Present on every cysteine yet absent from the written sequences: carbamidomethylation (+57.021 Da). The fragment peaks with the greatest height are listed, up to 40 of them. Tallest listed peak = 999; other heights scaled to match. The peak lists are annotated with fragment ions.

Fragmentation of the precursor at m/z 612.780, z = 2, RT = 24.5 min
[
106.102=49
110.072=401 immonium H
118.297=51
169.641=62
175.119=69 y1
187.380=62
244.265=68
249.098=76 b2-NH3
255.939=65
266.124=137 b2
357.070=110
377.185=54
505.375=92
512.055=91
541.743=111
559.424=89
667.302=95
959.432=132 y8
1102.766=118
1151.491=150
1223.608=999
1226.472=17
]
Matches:
1. HQQTEASHMR (confidence 60%)
2. anything else (confidence 40%)
Precursor neutral mass: 1223.545 Da

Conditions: The analysed material came from Drosophila melanogaster. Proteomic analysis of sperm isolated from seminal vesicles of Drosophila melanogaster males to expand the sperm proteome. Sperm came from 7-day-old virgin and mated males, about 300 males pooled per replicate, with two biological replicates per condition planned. Sample details: strain: w1118; material: sperm from seminal vesicles; time: 7 days old; medium: cornmeal medium. Digest: trypsin. Mass spectrometer used: Q Exactive.